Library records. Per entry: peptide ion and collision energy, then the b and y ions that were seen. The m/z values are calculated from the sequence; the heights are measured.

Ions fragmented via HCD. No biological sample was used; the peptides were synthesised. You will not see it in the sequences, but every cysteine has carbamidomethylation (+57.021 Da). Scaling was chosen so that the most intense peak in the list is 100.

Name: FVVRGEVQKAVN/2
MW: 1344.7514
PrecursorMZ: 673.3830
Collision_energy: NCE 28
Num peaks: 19
133.061 19 y1
232.129 7 y2
247.144 5 b2
303.166 4 y3
431.261 7 y4
458.256 4 b8^2
502.314 3 b4
522.303 15 b9^2
550.315 2 y10^2
557.822 100 b10^2
559.320 3 y5
607.356 96 b11^2
658.388 1 y6
688.378 9 b6
787.446 16 b7
844.452 1 y8
915.505 34 b8
1043.600 12 b9
1114.637 6 b10

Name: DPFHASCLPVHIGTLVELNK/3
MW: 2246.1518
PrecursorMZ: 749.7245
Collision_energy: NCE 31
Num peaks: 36
147.113 48 y1
213.087 21 b2
261.156 70 y2
360.155 16 b3
374.240 38 y3
408.161 6 b7^2
464.703 9 b8^2
497.214 33 b4
503.282 27 y4
513.229 11 b9^2
562.327 51 y10^2
568.251 30 b5
602.351 11 y5
631.293 61 b11^2
655.283 10 b6
660.388 21 y12^2
687.835 19 b12^2
715.435 8 y6
766.869 16 b14^2
796.945 6 y14^2
815.314 15 b7
823.411 20 b15^2
840.461 26 y15^2
872.946 16 b16^2
873.504 100 y8
875.980 41 y16^2
928.398 51 b8
937.467 32 b17^2
944.509 25 y17^2
986.588 44 y9
994.009 9 b18^2
1025.451 4 b9
1123.647 28 y10
1124.519 43 b10
1222.715 7 y11
1319.768 23 y12

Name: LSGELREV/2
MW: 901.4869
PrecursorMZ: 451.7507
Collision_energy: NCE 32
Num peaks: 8
118.086 2 y1
201.123 14 b2
387.187 2 b4
403.230 5 y3
516.314 35 y4
645.357 7 y5
702.378 73 y6
789.410 100 y7

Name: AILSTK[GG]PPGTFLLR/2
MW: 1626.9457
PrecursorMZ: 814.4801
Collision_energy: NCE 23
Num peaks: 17
175.119 1 y1
185.128 3 b2
298.213 4 b3
385.245 3 b4
486.292 2 b5
571.838 4 y9^2
622.362 6 y10^2
665.878 17 y11^2
722.420 18 y12^2
728.430 40 b6
803.477 4 y7
825.483 2 b7
900.530 100 y8
1142.668 9 y9
1243.716 5 y10
1330.748 6 y11
1443.832 1 y12

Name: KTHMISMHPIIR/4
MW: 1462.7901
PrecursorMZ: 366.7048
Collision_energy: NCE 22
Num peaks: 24
175.119 3 y1
184.108 2 b3^2
249.674 100 y4^2
288.203 15 y2
318.203 14 y5^2
322.826 3 b8^3
349.686 1 b6^2
366.537 9 y9^3
367.209 51 b3
383.723 2 y6^2
401.287 15 y3
412.223 3 y10^3
415.207 2 b7^2
427.239 43 y7^2
445.906 25 y11^3
483.781 26 y8^2
498.249 4 b4
498.340 50 y4
549.302 11 y9^2
635.399 5 y5
698.365 1 b6
766.439 1 y6
829.406 3 b7
853.471 3 y7

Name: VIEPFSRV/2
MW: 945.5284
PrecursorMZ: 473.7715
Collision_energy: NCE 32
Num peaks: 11
118.086 3 y1
213.160 32 b2
254.648 2 y4^2
274.187 2 y2
303.174 18 y5^2
342.202 2 b3
361.219 12 y3
508.288 16 y4
605.341 100 y5
734.383 60 y6
847.467 8 y7

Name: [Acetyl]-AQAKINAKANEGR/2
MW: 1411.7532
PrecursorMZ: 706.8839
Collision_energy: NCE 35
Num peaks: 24
175.119 10 y1
232.140 23 y2
242.114 100 b2
313.151 33 b3
361.183 4 y3
430.223 3 y8^2
441.246 3 b4
475.226 8 y4
486.765 2 y9^2
546.263 22 y5
550.812 12 y10^2
554.330 16 b5
586.331 10 y11^2
650.360 2 y12^2
668.373 3 b6
674.358 19 y6
739.410 1 b7
745.395 25 y7
859.438 73 y8
867.505 1 b8
972.522 75 y9
1100.617 25 y10
1171.654 17 y11
1181.627 2 b11

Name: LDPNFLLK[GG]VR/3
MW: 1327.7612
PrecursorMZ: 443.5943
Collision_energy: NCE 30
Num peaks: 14
175.119 14 y1
229.118 24 b2
258.666 1 y3^2
274.187 23 y2
315.208 5 y4^2
440.214 5 b4
516.325 52 y3
550.832 25 y8^2
587.282 26 b5
629.409 100 y4
700.366 6 b6
742.493 36 y5
889.562 31 y6
1003.605 24 y7